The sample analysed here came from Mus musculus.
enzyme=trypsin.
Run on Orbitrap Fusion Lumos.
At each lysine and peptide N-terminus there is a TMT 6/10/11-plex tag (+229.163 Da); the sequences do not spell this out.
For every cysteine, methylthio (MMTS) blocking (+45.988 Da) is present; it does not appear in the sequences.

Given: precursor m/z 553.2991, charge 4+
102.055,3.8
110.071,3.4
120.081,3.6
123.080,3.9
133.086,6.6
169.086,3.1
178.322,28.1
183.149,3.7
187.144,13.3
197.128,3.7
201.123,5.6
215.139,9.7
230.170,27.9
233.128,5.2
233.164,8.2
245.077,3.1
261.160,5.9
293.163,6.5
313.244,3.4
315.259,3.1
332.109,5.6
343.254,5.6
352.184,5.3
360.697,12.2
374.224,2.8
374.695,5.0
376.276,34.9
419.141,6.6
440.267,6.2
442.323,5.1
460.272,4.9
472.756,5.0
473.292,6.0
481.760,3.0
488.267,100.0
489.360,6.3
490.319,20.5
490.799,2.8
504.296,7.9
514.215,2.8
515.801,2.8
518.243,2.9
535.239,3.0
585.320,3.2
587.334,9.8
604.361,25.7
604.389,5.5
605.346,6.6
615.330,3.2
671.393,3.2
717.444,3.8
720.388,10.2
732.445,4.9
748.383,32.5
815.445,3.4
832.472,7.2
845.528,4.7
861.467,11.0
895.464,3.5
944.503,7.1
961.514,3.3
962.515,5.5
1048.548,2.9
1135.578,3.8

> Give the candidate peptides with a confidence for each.
1. SGNPYITLSSQ(+0.98)DINNK	95%

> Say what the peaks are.
| m/z | ion |
|---|---|
| 376.276 | y1 |
| 490.319 | y2 |
| 604.361 | y3 |
| 717.444 | y4 |
| 832.472 | y5 |
| 961.514 | y6 |
| 1048.548 | y7 |
| 1135.578 | y8 |
| 374.224 | b2 |
| 488.267 | b3 |
| 585.320 | b4 |
| 748.383 | b5 |
| 861.467 | b6 |
| 962.515 | b7 |
| 473.292 | y2-NH3 |
| 587.334 | y3-NH3 |
| 815.445 | y5-NH3 |
| 944.503 | b7-H2O |
| 460.272 | a3 |
| 720.388 | a5 |
| 187.144 | internal IT-CO |
| 197.128 | internal IT-H2O |
| 201.123 | internal LS |
| 215.139 | internal IT |
| 245.077 | internal Q(+0.98)D |
| 332.109 | internal SQ(+0.98)D |
| 419.141 | internal SSQ(+0.98)D |
| 230.170 | tag ion |

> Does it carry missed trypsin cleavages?
No site was missed.